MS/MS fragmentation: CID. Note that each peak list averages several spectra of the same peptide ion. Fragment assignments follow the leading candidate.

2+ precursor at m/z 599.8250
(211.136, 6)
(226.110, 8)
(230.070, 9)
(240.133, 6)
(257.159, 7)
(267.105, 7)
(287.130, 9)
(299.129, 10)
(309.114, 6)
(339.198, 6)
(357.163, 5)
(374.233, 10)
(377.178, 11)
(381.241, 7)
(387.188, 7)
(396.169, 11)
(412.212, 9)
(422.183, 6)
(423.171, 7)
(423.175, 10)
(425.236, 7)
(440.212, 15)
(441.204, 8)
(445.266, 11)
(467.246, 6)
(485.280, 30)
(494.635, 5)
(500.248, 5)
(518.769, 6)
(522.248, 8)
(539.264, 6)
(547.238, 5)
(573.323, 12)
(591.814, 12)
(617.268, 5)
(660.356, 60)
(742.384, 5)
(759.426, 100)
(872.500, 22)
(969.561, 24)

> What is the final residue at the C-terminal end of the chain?
Residue: lysine (K).

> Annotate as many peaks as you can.
internal-PI = 211.136 | b2 = 230.070 | y2-H2O = 257.159 | internal-SGAA = 287.130 | a3 = 299.129 | b3-H2O = 309.114 | y3 = 374.233 | a4 = 412.212 | b4-H2O = 422.183 | b4-NH3 = 423.175 | b4 = 440.212 | y4 = 445.266 | y10 2+ = 485.280 | b5-NH3 = 522.248 | b5 = 539.264 | y6 = 573.323 | y7 = 660.356 | y8-NH3 = 742.384 | y8 = 759.426 | y9 = 872.500 | y10 = 969.561

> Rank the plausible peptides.
DNPIVSGAAVQK
Confidence: confident

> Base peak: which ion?
Ion: y8. m/z: 759.426. Corresponds to the last 8 residues (VSGAAVQK), charge 1+.

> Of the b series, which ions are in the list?
b2, b4 and b5.